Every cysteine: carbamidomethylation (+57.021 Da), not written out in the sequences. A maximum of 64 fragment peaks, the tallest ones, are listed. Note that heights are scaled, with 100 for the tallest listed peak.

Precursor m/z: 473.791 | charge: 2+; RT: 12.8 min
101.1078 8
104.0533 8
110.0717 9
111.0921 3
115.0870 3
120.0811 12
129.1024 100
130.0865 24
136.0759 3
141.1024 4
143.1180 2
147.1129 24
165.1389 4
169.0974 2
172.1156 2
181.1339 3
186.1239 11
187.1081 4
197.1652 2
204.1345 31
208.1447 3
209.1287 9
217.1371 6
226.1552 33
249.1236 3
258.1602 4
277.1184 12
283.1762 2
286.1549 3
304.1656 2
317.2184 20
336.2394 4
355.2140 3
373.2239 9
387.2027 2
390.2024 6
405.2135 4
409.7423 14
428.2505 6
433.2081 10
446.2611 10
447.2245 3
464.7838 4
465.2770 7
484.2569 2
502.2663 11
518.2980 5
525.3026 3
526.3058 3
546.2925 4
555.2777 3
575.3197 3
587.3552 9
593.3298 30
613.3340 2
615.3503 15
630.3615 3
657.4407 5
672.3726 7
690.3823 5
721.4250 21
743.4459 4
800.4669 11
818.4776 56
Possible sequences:
- KPKFELGK [99%]
Modified residues: none
Chemical formula: C45H75N11O11
Calculated monoisotopic mass: 945.5648 Da
Matched intensity: 83%
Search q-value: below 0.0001
Neutral mass: 945.567 Da
Peak labels:
  101.11 a1
  120.08 imm. F
  129.10 y1-H2O
  130.09 y1-NH3
  147.11 y1
  186.12 y2-H2O
  187.11 y2-NH3
  204.13 y2
  208.14 b2-H2O
  209.13 b2-NH3
  226.16 b2
  249.12 internal-FE-CO
  277.12 internal-FE
  317.22 y3
  336.24 b3-H2O
  373.22 internal-PKF
  387.20 internal-KFE-H2O
  390.20 internal-FEL
  405.21 internal-KFE
  409.74 y7++
  428.25 y4-H2O
  446.26 y4
  447.22 internal-FELG
  464.78 precursor-H2O++
  465.28 precursor-NH3++
  502.27 internal-PKFE
  518.30 internal-KFEL
  575.32 y5-H2O
  593.33 y5
  613.33 b5-NH3
  615.35 internal-PKFEL
  630.36 b5
  672.37 internal-PKFELG
  721.43 y6
  743.45 b6
  800.47 b7
  818.48 y7

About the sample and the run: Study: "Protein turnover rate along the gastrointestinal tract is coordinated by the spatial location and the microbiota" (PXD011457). Species: Mus musculus. Sample conditions: fraction: SAX fraction pH 11. Peptides were generated by digestion with trypsin. Peptides were fragmented with HCD.